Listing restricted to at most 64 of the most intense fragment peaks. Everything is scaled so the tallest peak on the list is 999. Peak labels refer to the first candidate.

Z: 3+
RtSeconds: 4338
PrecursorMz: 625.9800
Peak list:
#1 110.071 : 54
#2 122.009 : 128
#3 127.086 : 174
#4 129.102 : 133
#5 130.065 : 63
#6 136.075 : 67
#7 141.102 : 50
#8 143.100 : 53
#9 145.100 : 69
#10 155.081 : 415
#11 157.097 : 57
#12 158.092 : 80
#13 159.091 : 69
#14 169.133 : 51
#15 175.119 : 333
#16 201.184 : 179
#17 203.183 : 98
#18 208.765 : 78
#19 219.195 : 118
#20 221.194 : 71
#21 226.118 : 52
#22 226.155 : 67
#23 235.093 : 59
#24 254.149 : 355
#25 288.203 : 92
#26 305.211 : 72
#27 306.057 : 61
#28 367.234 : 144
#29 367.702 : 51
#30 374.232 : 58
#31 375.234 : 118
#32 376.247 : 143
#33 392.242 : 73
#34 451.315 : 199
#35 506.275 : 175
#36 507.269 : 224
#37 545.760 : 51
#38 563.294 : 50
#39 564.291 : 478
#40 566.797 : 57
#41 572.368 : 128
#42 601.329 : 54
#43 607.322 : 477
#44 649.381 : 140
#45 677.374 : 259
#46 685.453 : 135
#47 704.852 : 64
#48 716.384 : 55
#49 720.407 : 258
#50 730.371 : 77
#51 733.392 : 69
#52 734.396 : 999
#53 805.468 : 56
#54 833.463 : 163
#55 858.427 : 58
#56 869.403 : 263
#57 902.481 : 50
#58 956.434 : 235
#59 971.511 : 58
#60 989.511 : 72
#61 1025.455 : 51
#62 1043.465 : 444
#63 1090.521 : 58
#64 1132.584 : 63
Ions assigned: y1+ +R at 175.119, y2+ +L at 288.203, y3+ +S at 375.234, y4+ +M at 506.275, y5+ +T at 607.322, y6+ +I at 720.407, y7+ +C(mmts) at 869.403, y8+ +S at 956.434, y9+ +S at 1043.465, b1+ +(itraq8)-S at 392.242, b2+ +D at 507.269, b3+ +G at 564.291, b4+ +L at 677.374, b5+ +G at 734.396, b6+ +V at 833.463, y1-NH3+ at 158.092, y9-H2O+ at 1025.455, b5-H2O+ at 716.384, b7-H2O+ at 902.481, b8-H2O+ at 989.511, a4+ at 649.381, a6+ at 805.468, internal GV-CO at 129.102, internal GV at 157.097, cleaved tag at 305.211
ID: (itraq8)-SDGLGVSSC(mmts)ITMSLR
Reliability: 0.99
Molecular formula: C69[13C]7H134N21[15N]O26S3; Calculated mass: 1874.9207 Da; Bonds covered: 14 of 14; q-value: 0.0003

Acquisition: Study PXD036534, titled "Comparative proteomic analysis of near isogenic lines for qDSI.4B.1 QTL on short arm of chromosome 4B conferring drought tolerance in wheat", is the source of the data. Derived from Triticum aestivum. Flag leaf protein extracted in SDS buffer, chloroform/methanol precipitated, trypsin digested, reduced/alkylated (TCEP/MMTS), iTRAQ 8-plex labelled and pooled; high-pH C18 fractionation into 12 fractions; nanoLC C18 on Q Exactive HF, data-dependent MS/MS. The sample: strain: near-isogenic line pair qDSI.4B.1-8; material: flag leaf; time: 7 days after anthesis; fraction: 8. Proteins were subjected to digestion with trypsin. The instrument was Q Exactive HF.